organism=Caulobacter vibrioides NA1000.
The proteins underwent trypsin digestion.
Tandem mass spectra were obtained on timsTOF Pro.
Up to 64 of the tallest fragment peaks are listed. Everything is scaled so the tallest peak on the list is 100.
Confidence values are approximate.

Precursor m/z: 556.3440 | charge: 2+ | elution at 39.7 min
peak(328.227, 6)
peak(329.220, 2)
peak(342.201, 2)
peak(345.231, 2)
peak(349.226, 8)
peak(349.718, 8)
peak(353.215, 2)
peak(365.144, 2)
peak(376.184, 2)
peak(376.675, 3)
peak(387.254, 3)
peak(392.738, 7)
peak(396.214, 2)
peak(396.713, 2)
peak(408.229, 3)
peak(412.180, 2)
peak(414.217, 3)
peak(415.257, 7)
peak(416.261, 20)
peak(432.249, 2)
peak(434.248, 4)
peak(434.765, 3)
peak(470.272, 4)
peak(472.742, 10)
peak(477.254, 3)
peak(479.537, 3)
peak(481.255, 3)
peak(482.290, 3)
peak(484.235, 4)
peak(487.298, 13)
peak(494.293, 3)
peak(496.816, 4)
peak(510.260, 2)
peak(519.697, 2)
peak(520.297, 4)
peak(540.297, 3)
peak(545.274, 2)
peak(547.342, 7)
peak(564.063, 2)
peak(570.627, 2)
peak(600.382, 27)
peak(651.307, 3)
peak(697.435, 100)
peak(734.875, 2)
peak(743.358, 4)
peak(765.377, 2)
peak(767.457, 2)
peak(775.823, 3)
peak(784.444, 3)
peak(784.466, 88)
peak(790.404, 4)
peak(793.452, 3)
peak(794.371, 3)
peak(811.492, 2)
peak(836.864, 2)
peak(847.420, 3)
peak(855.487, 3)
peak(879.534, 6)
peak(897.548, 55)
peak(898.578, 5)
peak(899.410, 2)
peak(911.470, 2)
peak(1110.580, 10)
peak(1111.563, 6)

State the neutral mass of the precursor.
1110.673 Da, the result of (m/z minus 1.00728) times 2.

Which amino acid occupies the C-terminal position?
Residue: arginine (R).

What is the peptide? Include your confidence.
TLLSPLAAGLR (0.99)

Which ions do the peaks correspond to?
328.227 b3+; 345.231 y3+; 349.226 y7++; 392.738 y8++; 415.257 b4+; 416.261 y4+; 470.272 y5-NH3+; 487.298 y5+; 494.293 b5-H2O+; 496.816 y10-H2O++; 547.342 precursor-H2O++; 600.382 y6+; 697.435 y7+; 767.457 b8+; 784.466 y8+; 879.534 y9-H2O+; 897.548 y9+

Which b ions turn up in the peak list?
b3, b4 and b8.

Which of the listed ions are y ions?
y3, y4, y5, y6, y7, y8 and y9.

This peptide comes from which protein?
Alpha/beta hydrolase superfamily protein (CCNA_00360, A0A0H3C6M5), residues 50 to 60.

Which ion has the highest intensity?
The identity of the m/z 697.435 peak is y7+: the last 7 residues (PLAAGLR), charge 1+.